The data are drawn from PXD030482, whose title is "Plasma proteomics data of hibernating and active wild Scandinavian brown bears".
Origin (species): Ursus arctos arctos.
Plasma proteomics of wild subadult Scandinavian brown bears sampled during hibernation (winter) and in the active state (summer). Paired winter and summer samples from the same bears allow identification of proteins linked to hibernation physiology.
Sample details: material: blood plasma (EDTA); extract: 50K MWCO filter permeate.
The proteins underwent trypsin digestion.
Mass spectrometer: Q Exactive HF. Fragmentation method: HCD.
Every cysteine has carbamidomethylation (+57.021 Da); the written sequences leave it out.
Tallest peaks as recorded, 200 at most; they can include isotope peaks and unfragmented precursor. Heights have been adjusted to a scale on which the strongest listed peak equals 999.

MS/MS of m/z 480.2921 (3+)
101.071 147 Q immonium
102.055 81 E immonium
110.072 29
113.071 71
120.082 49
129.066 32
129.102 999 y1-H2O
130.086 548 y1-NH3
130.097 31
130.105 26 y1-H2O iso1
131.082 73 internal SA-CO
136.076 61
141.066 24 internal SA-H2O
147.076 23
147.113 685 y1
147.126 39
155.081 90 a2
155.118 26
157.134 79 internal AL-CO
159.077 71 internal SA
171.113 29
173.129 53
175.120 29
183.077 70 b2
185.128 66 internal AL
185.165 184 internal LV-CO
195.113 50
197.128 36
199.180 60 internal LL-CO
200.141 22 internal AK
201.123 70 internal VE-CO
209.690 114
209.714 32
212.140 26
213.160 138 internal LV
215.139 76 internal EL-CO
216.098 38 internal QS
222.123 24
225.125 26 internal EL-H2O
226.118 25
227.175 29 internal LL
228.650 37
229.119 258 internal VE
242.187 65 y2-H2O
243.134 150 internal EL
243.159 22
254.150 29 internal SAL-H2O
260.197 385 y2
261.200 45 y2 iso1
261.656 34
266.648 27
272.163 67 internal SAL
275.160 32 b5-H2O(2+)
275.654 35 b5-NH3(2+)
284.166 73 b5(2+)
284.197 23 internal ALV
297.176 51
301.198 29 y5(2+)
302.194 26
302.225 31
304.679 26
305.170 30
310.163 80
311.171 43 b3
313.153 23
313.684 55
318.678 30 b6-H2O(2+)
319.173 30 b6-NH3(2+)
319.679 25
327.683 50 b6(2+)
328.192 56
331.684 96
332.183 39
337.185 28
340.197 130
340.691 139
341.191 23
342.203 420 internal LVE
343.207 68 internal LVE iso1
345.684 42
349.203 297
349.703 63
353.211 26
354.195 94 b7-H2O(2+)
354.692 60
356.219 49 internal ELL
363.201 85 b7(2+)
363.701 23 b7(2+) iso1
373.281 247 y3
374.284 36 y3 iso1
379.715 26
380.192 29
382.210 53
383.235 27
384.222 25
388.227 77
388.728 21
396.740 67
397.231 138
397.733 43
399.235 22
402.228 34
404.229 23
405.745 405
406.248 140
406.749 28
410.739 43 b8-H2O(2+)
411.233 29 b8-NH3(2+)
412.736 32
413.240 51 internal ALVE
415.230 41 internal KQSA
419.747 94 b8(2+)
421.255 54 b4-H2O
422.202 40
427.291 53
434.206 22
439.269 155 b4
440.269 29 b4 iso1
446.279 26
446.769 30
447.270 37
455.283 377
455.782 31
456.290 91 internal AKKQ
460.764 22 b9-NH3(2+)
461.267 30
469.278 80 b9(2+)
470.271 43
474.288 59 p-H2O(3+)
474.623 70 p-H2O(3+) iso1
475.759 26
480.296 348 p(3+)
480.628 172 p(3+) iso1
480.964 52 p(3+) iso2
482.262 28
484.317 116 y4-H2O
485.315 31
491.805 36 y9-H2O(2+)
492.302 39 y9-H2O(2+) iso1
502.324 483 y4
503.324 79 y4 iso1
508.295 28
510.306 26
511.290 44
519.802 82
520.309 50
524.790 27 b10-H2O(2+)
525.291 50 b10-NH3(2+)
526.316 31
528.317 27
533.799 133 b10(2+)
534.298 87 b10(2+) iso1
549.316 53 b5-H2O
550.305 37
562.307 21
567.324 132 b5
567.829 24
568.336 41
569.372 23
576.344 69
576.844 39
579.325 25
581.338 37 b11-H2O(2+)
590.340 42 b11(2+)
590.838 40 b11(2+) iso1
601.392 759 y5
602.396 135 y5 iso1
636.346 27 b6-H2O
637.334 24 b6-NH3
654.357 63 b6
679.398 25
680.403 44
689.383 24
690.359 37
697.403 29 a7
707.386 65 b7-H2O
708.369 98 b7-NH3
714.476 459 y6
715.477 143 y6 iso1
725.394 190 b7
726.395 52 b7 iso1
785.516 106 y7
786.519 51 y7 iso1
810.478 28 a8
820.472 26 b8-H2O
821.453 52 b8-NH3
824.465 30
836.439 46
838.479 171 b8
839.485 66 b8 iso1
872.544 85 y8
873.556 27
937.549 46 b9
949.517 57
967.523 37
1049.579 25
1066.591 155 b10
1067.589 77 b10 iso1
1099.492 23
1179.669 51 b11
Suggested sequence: (pyro)-QAKKQSALVELLK
Assignment confidence: 99%
Calculated mass: 1437.8555 Da | Error: -0.7 ppm | Bonds covered: 11 of 12 | Precursor neutral mass: 1437.854 Da | Residues the ladder does not order: Q1-A2